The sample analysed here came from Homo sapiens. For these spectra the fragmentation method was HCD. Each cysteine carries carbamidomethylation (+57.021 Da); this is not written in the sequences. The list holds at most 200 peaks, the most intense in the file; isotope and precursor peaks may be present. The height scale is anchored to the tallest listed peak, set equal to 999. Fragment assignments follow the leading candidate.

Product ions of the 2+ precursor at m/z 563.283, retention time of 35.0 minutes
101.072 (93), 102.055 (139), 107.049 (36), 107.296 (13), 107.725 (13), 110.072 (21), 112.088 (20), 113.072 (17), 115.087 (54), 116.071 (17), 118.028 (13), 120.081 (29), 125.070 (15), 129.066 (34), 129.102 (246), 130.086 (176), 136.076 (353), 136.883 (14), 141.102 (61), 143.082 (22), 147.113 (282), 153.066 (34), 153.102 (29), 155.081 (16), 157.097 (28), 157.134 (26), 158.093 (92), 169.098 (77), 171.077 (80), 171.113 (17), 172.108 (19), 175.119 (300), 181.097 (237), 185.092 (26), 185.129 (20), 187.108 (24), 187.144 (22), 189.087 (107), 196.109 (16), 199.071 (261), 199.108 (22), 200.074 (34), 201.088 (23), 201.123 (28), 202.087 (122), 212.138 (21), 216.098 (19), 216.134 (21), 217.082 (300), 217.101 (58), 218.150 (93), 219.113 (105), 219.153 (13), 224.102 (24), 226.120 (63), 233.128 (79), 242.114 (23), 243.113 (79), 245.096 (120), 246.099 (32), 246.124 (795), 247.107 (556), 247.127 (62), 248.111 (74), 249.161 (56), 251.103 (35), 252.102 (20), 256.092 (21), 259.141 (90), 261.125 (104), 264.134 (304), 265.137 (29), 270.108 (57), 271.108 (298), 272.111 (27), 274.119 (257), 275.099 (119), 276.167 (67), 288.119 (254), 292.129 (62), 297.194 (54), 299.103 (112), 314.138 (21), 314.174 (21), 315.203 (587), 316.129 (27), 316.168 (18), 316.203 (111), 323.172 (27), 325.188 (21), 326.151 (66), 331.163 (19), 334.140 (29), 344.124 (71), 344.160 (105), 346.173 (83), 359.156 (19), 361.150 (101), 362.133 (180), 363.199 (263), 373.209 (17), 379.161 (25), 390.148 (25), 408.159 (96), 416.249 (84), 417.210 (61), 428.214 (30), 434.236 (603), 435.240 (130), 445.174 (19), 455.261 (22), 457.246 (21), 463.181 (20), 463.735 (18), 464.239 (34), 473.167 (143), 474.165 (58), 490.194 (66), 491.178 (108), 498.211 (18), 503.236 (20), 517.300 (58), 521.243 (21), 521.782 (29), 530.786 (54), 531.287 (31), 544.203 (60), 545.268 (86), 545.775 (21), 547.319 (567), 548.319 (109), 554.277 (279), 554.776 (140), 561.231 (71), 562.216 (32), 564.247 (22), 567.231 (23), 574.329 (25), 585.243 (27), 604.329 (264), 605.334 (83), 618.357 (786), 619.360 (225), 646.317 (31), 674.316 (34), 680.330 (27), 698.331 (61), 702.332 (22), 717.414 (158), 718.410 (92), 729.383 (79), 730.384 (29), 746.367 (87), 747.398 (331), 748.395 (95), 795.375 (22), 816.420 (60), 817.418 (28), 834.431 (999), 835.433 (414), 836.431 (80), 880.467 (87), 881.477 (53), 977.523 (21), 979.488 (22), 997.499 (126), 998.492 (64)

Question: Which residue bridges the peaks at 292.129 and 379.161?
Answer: Observed difference: 87.032. Matching residue: serine (S). Residue mass: 87.032.

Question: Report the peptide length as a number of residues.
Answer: Its length is 10 residues.

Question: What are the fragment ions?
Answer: 175.119 [y1] | 276.167 [y2] | 363.199 [y3] | 434.236 [y4] | 547.319 [y5] | 618.357 [y6] | 747.398 [y7] | 834.431 [y8] | 997.499 [y9] | 292.129 [b2] | 379.161 [b3] | 158.093 [y1-NH3] | 259.141 [y2-NH3] | 346.173 [y3-NH3] | 417.210 [y4-NH3] | 729.383 [y7-H2O] | 816.420 [y8-H2O] | 979.488 [y9-H2O] | 274.119 [b2-H2O] | 275.099 [b2-NH3] | 361.150 [b3-H2O] | 362.133 [b3-NH3] | 490.194 [b4-H2O] | 491.178 [b4-NH3] | 561.231 [b5-H2O] | 674.316 [b6-H2O] | 101.072 [a1] | 264.134 [a2] | 554.277 [parent-H2O 2+] | 157.134 [int AL-CO] | 171.077 [int ST-H2O] | 185.129 [int AL] | 189.087 [int ST] | 199.071 [int SE-H2O] | 201.088 [int EA] | 217.082 [int SE] | 251.103 [int YS] | 270.108 [int SEA-H2O] | 288.119 [int SEA] | 373.209 [int LAST] | 102.055 [Imm-E] | 112.088 [Imm-R-NH3] | 136.076 [Imm-Y] | 200.074 [int SE-H2O iso1] | 265.137 [a2 iso1] | 435.240 [y4 iso1] | 548.319 [y5 iso1] | 554.776 [parent-H2O 2+ iso1] | 619.360 [y6 iso1] | 730.384 [y7-H2O iso1] | 748.395 [y7 iso1] | 817.418 [y8-H2O iso1] | 835.433 [y8 iso1] | 836.431 [y8 iso2]

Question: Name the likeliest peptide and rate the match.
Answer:
1. QYSEALASTR | 99%

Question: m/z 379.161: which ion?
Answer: That's b3 at m/z 379.161, in other words the first 3 residues (QYS), charge 1+.

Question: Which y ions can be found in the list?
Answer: y1, y2, y3, y4, y5, y6, y7, y8 and y9.

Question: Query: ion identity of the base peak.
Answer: What appears at m/z 834.431 is y8, namely the last 8 residues (SEALASTR), charge 1+.